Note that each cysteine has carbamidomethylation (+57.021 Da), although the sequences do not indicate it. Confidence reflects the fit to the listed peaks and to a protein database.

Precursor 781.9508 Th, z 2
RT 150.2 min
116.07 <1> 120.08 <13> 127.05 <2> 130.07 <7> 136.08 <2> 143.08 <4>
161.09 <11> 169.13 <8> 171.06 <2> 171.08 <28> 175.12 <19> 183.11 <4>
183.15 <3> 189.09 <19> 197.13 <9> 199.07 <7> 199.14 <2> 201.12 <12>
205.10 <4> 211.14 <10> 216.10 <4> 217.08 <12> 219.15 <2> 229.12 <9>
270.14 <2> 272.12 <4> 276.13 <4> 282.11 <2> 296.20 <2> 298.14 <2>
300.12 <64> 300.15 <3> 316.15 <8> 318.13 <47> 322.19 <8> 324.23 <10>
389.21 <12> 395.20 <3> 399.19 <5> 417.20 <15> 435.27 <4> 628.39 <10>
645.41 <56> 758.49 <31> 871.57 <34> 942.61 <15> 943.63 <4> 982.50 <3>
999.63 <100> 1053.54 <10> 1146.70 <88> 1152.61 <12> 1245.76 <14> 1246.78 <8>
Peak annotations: 175.12 -> y1 +R, 322.19 -> y2 +F, 435.27 -> y3 +I, 645.41 -> y5 +PL, 758.49 -> y6 +L, 871.57 -> y7 +L, 942.61 -> y8 +A, 999.63 -> y9 +G, 1146.70 -> y10 +F, 1245.76 -> y11 +V, 189.09 -> b2 +TS, 318.13 -> b3 +E, 417.20 -> b4 +V, 628.39 -> y5-NH3, 171.08 -> b2-H2O, 300.12 -> b3-H2O, 399.19 -> b4-H2O, 161.09 -> a2, 183.15 -> int. LP-CO, 199.07 -> int. SE-H2O, 201.12 -> int. EV-CO, 205.10 -> int. FG, 211.14 -> int. LP, 217.08 -> int. SE, 229.12 -> int. EV, 276.13 -> int. FGA, 298.14 -> int. SEV-H2O, 316.15 -> int. SEV, 324.23 -> int. LLP, 120.08 -> imm. F
Assignment: TSEVFGALLPLIFR
Est. probability: 75%
Also possible: TSEVFGALLPLLFR, probability 20%
Leucine and isoleucine cannot be told apart here.
Observed mass: 1561.887 Da

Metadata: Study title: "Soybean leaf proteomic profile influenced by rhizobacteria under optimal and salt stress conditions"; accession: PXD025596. The sample was prepared from Glycine max. Sample details: material: leaf; setting: growth chamber, vermiculite; time: 28 days after planting. Digestion protease: trypsin. Which instrument? Q Exactive HF.